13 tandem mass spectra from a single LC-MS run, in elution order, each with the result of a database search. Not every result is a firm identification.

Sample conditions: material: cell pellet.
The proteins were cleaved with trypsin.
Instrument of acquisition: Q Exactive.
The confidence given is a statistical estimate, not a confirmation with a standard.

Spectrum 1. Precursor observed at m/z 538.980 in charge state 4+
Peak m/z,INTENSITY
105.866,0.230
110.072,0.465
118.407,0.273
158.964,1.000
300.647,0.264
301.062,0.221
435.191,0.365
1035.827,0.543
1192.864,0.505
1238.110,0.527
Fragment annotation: imm. H (110.072) | y6^2 (300.647)
What it could be:
1. SEQHGSSSGSSSSYGQHGSGSR (weak, 60%)

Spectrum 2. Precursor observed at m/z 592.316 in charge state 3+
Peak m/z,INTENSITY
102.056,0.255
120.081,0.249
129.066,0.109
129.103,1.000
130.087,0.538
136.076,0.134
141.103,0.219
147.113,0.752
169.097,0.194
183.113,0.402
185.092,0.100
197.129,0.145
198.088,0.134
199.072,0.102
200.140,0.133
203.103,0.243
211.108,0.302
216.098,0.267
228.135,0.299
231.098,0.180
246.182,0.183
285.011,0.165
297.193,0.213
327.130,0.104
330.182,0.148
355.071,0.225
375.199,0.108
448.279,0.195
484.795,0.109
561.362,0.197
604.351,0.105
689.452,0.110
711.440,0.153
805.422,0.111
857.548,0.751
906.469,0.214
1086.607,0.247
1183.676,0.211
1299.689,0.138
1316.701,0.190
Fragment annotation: nothing assigned
What it could be: not identified
Seems to contain ions of: LNTENTDEPAKLTTVK [z=3] - y1 (147.113) | b2 (228.135) | y2 (246.182) | y4 (448.279) | y5 (561.362) | y6 (689.452) | y8 (857.548) | y12 (1316.701)

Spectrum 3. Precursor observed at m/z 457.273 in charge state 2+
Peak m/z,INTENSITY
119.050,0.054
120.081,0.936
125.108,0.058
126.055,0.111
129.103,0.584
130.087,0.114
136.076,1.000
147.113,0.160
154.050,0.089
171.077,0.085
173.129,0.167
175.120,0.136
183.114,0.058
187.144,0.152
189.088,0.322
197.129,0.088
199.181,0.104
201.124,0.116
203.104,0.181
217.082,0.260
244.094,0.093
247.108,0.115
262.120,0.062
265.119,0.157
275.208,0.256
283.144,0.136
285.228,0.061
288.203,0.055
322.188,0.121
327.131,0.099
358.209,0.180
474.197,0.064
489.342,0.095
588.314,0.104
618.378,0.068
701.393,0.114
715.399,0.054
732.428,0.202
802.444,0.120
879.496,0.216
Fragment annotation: nothing assigned
What it could be: unknown

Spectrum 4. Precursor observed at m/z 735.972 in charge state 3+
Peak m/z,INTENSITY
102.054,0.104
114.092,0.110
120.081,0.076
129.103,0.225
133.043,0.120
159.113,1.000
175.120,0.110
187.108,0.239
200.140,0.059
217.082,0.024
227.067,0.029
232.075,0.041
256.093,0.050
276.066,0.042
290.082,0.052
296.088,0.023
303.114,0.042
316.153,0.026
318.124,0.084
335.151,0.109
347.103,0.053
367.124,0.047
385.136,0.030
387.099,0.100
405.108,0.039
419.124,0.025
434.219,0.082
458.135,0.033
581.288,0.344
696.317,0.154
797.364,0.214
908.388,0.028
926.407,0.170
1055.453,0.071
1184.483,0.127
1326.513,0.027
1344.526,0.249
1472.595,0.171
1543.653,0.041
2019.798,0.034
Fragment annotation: imm. E (102.054) | imm. F (120.081) | y1-H2O (129.103) | imm. C(cam) (133.043)
What it could be:
1. ILYC(+57.02)MQDDNSFGEC(+57.02)YYK (weak, 40%)

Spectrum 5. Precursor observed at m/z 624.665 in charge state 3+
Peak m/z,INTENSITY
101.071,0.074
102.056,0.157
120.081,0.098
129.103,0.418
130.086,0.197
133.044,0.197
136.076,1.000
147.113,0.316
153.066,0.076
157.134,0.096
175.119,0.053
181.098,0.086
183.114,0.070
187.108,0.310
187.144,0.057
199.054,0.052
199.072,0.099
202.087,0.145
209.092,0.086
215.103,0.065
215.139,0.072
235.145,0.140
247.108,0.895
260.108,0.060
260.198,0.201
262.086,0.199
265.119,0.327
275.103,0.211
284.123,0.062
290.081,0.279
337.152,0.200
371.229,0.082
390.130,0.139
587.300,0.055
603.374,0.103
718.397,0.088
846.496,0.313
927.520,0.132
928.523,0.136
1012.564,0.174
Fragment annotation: nothing assigned
What it could be: none found

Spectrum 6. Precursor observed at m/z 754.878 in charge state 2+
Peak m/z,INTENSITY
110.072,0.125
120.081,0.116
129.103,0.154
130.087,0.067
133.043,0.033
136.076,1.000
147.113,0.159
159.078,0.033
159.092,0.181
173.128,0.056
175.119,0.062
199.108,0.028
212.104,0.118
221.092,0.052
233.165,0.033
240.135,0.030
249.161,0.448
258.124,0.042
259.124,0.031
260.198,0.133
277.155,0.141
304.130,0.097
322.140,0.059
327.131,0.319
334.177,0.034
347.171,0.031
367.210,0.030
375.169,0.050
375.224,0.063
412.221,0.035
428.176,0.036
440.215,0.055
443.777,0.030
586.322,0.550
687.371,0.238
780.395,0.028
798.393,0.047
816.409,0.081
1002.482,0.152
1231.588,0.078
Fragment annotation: nothing assigned
What it could be: no peptide assigned
Seems to contain ions of: IYGTAWETPNDLK [z=2] - y1 (147.113) | y2 (260.198) | b2 (277.155) | b3 (334.177) | y3 (375.224) | y5 (586.322) | y6 (687.371) | y7 (816.409) | y8 (1002.482) | y11 (1231.588)

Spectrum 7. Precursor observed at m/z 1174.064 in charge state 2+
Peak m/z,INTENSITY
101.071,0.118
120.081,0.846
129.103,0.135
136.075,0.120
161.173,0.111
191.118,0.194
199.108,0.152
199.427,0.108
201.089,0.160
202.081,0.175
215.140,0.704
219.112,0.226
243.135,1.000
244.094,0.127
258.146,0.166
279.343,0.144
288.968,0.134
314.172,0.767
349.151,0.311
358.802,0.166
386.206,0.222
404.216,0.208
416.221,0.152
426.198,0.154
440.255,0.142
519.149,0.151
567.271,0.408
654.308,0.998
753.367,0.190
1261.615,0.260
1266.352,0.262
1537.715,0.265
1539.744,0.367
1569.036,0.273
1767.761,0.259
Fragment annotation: nothing assigned
What it could be: none found

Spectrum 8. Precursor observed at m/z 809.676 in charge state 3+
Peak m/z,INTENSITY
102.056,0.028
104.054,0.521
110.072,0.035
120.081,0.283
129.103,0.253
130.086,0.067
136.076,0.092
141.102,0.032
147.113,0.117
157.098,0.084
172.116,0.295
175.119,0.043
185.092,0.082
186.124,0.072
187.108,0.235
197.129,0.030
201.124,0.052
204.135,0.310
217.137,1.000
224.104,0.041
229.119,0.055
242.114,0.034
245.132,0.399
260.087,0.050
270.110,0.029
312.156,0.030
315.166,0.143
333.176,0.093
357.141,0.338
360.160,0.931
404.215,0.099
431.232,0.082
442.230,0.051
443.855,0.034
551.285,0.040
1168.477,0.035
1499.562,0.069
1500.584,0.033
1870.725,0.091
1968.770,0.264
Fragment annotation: nothing assigned
What it could be: not identified

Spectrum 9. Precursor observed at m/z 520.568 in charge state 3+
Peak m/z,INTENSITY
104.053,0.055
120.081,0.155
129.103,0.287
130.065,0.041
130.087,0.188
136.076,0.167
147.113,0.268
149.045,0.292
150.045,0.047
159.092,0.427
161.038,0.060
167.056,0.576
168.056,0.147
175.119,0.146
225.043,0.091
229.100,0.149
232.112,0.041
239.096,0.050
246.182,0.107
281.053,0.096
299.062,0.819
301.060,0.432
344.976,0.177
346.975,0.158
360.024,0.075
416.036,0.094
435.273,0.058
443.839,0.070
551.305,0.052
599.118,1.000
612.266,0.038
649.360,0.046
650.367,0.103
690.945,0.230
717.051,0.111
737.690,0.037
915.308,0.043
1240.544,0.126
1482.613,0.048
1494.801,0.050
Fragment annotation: nothing assigned
What it could be: none found

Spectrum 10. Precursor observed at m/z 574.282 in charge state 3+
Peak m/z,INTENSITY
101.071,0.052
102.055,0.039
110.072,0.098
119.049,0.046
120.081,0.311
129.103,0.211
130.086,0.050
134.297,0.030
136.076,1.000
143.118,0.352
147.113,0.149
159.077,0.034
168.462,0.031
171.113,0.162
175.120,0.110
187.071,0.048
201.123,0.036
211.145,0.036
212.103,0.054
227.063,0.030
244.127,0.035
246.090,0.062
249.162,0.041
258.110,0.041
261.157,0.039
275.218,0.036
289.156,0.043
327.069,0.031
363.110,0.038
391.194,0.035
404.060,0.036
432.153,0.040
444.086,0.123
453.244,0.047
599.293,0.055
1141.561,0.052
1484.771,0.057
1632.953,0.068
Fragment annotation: nothing assigned
What it could be: unknown

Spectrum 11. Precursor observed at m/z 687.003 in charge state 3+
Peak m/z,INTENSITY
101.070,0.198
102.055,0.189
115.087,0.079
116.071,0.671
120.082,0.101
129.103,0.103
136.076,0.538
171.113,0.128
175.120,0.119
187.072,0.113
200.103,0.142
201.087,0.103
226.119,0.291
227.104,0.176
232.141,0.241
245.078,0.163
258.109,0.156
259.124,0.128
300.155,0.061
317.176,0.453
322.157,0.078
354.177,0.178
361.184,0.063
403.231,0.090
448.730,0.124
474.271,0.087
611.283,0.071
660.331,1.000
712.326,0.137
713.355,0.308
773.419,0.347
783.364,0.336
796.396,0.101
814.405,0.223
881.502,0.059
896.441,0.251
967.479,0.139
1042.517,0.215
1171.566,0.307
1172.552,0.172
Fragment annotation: nothing assigned
What it could be: unknown

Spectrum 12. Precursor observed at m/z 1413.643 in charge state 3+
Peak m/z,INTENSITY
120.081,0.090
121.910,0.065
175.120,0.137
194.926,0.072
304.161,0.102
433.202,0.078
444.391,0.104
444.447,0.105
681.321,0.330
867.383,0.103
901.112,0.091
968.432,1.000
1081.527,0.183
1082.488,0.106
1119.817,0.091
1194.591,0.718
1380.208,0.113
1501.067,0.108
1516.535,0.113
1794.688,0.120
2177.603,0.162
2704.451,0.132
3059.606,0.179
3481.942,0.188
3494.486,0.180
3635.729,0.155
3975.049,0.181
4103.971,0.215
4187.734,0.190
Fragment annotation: imm. F (120.081) | y1 (175.120) | y2 (304.161) | y3 (433.202) | y5 (681.321) | y7 (867.383) | y8 (968.432) | y9 (1081.527) | y10 (1194.591)
What it could be:
1. AADTESSGFFSDDDTDETIALTGDELNNILITADFTEER (weak, 60%)

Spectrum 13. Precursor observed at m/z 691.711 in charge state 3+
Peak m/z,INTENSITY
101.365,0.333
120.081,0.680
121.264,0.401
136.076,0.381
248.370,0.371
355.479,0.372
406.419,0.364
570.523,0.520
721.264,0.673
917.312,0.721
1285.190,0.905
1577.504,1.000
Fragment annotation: nothing assigned
What it could be: not identified